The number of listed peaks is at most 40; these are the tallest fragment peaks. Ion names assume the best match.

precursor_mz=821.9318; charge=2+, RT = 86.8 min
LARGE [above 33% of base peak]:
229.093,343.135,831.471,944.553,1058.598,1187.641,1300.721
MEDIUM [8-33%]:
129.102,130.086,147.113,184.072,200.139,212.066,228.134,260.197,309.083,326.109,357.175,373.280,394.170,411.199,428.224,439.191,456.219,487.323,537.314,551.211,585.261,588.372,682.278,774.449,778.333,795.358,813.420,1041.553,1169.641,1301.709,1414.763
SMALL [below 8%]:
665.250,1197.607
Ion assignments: 129.102 y1-H2O, 130.086 y1-NH3, 147.113 y1, 200.139 internal-NL-CO, 212.066 b2-NH3, 228.134 internal-NL, 229.093 b2, 260.197 y2, 326.109 b3-NH3, 343.135 b3, 357.175 internal-NLE, 373.280 y3, 428.224 a4, 439.191 b4-NH3, 456.219 b4, 487.323 y4, 585.261 b5, 588.372 y5, 682.278 b6-NH3, 774.449 y6, 795.358 b7-NH3, 813.420 precursor-NH3++, 831.471 y7, 944.553 y8, 1058.598 y9, 1187.641 y10, 1300.721 y11, 1414.763 y12
Likeliest peptide: NNNLENLGWTNLIK
Match confidence: 0.99
Theoretical neutral mass: 1641.8475 Da
Intensity explained: 86%
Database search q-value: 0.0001
From protein: Light-independent protochlorophyllide reductase subunit N (chlN, P26156)
Location: 448-461
Organism: Marchantia polymorpha
Neutral mass: 1641.849 Da

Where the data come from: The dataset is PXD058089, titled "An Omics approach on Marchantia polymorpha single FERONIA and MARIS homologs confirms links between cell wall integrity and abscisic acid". Origin (species): Marchantia polymorpha. Conditions of this sample: run type: fraction series; material: thallus with rhizoids; pooled conditions: Tak-1, Tak-2, Mpfer-1, Mpmri-1; extract: strong cation exchange fractionation; fraction: SCX fraction 7. enzyme=trypsin. Mass spectrometer Q Exactive Plus, fragmentation HCD.